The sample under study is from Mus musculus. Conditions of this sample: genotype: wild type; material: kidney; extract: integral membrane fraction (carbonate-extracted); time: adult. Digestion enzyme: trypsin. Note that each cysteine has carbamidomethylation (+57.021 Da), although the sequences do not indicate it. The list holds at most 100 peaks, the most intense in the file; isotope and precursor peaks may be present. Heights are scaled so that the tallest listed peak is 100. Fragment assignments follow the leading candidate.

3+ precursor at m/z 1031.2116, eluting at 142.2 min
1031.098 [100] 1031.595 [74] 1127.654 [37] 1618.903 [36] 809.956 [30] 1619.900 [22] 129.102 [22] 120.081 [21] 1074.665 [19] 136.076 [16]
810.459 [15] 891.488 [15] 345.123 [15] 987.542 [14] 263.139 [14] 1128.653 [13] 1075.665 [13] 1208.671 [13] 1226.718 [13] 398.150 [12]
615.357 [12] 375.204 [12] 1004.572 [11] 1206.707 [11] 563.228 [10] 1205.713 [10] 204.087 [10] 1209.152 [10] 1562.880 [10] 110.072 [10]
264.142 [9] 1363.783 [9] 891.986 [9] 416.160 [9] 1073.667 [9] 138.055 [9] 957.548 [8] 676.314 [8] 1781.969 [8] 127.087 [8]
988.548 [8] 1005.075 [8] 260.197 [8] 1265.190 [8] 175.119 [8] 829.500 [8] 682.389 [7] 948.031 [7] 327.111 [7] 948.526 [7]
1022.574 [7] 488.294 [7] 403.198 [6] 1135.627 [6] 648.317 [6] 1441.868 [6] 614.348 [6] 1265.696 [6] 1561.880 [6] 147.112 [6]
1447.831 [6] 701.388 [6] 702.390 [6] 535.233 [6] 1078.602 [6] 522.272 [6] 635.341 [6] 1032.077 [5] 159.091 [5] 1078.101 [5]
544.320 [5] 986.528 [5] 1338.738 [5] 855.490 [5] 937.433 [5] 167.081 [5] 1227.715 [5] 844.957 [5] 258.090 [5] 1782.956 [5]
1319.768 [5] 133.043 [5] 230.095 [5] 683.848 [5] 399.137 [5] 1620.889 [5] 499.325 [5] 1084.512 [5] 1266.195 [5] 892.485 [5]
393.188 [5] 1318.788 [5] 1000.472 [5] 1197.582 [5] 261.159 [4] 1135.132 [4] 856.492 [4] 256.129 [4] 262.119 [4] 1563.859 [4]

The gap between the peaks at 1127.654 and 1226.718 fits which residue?
The spacing of 99.064 matches valine (V), whose residue mass is 99.068.

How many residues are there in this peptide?
28 residues long.

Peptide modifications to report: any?
No reportable modification.

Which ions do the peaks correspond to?
175.12 y(1) +R
544.32 y(5)
615.36 y(6) +A
957.55 y(9) +QTL
1127.65 y(11) +GL
1226.72 y(12) +V
1363.78 y(13) +H
682.39 y(13) 2+
1618.90 y(16) +PSA
809.96 y(16) 2+
1781.97 y(17) +Y
891.49 y(17) 2+
948.03 y(18) 2+ +L
1004.57 y(19) 2+ +L
1078.10 y(20) 2+ +F
1135.13 y(21) 2+ +N
1208.67 y(22) 2+ +F
1338.74 y(24) 2+ +FL
258.09 b(2) +CP
345.12 b(3) +S
416.16 b(4) +A
563.23 b(5) +F
676.31 b(6) +L
937.43 b(8) +FN
1197.58 b(10) +FL
327.11 b(3)-H2O
398.15 b(4)-H2O
133.04 a(1)
230.10 a(2)
535.23 a(5)
648.32 a(6)
256.13 int(PSA)
261.16 int(FL)
262.12 int(FN)
375.20 int(LFN)
393.19 int(PSAH)
403.20 int(PSAF)
522.27 int(FLFN)
110.07 immonium H
120.08 immonium F
136.08 immonium Y
810.46 y(16) 2+ M+1
891.99 y(17) 2+ M+1
892.49 y(17) 2+ M+2
948.53 y(18) 2+ M+1
1005.08 y(19) 2+ M+1
1078.60 y(20) 2+ M+1
1128.65 y(11) M+1
1135.63 y(21) 2+ M+1
1227.72 y(12) M+1
1619.90 y(16) M+1
1620.89 y(16) M+2

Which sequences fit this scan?
CPSAFLFNFLLYPSAHVGLQTLAGQALR
Estimated probability: 99%
Apparently also in the isolation window: KVSAIDQLMPYLVLDILK, 2+, precursor 1030.10. Ions: y(1) 147.11, y(2) 260.20, b(5) 499.33, b(6) 614.35, b(8) 855.49, y(9) 1073.67